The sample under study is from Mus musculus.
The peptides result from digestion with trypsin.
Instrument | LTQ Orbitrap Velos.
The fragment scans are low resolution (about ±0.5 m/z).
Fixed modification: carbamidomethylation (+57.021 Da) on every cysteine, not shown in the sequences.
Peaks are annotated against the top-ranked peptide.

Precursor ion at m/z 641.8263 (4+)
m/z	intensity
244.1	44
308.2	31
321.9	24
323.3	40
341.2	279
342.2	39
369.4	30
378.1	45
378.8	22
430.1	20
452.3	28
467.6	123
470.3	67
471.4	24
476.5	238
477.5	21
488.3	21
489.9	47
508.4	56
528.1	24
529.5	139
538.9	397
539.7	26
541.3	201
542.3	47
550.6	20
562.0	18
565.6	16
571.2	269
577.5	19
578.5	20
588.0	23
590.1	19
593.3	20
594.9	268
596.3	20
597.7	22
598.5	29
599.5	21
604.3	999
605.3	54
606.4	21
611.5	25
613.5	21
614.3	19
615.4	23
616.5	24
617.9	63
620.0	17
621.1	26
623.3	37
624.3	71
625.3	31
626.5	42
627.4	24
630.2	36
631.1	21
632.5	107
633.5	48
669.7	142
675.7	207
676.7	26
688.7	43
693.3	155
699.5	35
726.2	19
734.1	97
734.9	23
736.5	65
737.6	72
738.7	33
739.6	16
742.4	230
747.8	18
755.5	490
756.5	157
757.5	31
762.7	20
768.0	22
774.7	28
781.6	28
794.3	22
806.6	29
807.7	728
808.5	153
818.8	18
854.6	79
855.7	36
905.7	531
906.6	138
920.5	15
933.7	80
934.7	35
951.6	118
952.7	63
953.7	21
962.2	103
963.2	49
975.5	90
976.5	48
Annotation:
244.1 → y2
323.3 → y3-H2O
341.2 → y3
452.3 → y4-H2O
470.3 → y4
471.4 → y4+i
476.5 → y9²⁺
538.9 → b12³⁺
541.3 → y5 or b4
604.3 → b14³⁺
624.3 → y6-H2O
675.7 → y17³⁺ or b16³⁺
734.1 → b11²⁺
742.4 → b18³⁺
755.5 → y7
756.5 → y7+i
807.7 → b12²⁺
854.6 → y8
855.7 → y8+i
905.7 → b14²⁺
951.6 → y9
952.7 → y9+i
962.2 → b15²⁺
975.5 → b7-NH3
976.5 → b7-NH3+i
Top candidate: LRDRQWHQEGCFPVLTAEPPK
Estimated confidence: near certain
Lower-ranked matches: none
Modified residues: only the fixed ones; Mass error: +0.3 ppm; Backbone bonds with an ion: 8 of 20; From protein: Beta-crystallin B1 (Crybb1, Q9WVJ5); Residues: 230-250; Taxon: Mus musculus; Stretches of unproven order: L1-C11, T16-A17, P20-K21